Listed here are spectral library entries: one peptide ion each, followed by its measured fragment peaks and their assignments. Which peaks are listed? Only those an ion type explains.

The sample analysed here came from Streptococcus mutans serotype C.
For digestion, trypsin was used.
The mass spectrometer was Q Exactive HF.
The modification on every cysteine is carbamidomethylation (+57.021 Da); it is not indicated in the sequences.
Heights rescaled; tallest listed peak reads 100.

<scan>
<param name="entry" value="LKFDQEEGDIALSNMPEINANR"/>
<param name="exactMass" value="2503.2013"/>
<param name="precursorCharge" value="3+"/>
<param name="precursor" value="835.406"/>
<moz>175.118 186.124 199.108 201.123 202.081 227.101 407.217 474.242 587.326 716.376 723.851 796.406 813.419 944.453 1041.478 1058.500 1062.471 1128.492 1145.542 1175.556 1246.585 1258.626</moz>
<I>4 5 3 3 4 4 10 5 15 6 3 8 100 14 4 13 20 9 19 5 10 3</I>
<assignment>"y1" "b3-H2O^2" "internal PE-CO" "internal LS" "internal SN" "internal PE" "y7^2" "y4" "y5" "y6" "b13^2" "y7-NH3" "y7" "y8" "y9-NH3" "y9" "b9" "y10-NH3" "y10" "b10" "b11" "y11"</assignment>
</scan>
Reliability: 99%

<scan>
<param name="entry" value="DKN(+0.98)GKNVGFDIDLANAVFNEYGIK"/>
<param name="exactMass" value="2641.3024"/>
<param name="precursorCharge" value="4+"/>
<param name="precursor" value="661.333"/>
<moz>186.087 201.123 226.118 229.118 244.129 262.119 285.157 317.218 344.145 359.156 391.160 464.175 480.278 538.753 595.300 609.322 652.810 706.337 709.346 709.849 718.352 723.370 744.864 801.895 837.417 870.435 961.467 969.500 1040.525 1189.571 1304.604</moz>
<I>11 12 13 11 10 5 3 14 10 8 8 3 16 5 4 10 28 5 9 10 4 35 7 8 3 100 4 26 4 4 8</I>
<assignment>"internal AN" "internal DI-CO" "b2-H2O" "internal DI" "b2" "internal FN" "internal NAV" "y3" "internal DID" "b3" "internal FNE" "internal NEYG" "y4" "b10^2" "b11^2" "y5" "b12^2" "y6-NH3" "b13^2" "b13^2 13C" "y13-H2O^2" "y6" "b14^2" "b15^2" "b16^2" "y7" "b9" "y8" "y9" "b11" "b12"</assignment>
</scan>
Reliability: 95%